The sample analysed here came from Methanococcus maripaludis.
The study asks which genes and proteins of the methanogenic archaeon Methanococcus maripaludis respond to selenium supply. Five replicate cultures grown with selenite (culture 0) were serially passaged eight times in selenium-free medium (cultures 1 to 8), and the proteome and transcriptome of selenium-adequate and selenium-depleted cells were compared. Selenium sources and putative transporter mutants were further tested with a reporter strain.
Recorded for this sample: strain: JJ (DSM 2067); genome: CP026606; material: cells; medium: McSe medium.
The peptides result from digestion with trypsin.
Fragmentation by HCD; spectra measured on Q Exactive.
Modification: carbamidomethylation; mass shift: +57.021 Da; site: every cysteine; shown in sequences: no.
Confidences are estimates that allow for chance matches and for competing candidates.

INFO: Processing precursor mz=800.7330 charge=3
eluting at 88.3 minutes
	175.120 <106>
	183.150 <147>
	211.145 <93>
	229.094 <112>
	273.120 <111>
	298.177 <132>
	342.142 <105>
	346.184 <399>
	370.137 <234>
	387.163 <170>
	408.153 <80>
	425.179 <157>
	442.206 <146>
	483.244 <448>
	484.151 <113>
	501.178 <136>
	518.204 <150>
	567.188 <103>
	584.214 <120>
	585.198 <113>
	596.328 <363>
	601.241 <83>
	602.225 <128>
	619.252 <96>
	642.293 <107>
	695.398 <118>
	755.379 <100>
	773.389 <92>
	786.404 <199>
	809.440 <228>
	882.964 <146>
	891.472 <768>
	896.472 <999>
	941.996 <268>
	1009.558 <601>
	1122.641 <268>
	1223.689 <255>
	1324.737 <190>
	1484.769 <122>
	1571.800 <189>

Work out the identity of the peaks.
y1+ +R: 175.120
y3+ +GN: 346.184
y4+ +H: 483.244
y5+ +L: 596.328
y6+ +V: 695.398
y7+ +N: 809.440
y8+ +S: 896.472
y9+ +I: 1009.558
y10+ +L: 1122.641
y11+ +T: 1223.689
y12+ +T: 1324.737
y13+ +C: 1484.769
y14+ +S: 1571.800
y14++: 786.404
y16++ +PL: 891.472
y17++ +T: 941.996
b3+ +TGN: 273.120
b4+ +N: 387.163
b5+ +M: 518.204
b6+ +T: 619.252
y16-NH3++: 882.964
b4-NH3+: 370.137
b5-NH3+: 501.178
b6-H2O+: 601.241
b6-NH3+: 602.225
int(PL-CO): 183.150
int(PL): 211.145
int(NN): 229.094
int(PLS): 298.177

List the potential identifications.
TGNNMTPLSCTTLISNVLHGNR
ID confidence: 99%
Alternatives: -

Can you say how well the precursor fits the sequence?
Calc. m/z 800.7301, error +3.6 ppm.

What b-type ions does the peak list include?
b3, b4, b5 and b6.

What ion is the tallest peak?
Peak at m/z 896.472, assigned y8+: the last 8 residues (SNVLHGNR), charge 1+.

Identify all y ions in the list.
y1, y3, y4, y5, y6, y7, y8, y9, y10, y11, y12, y13, y14, y16 and y17.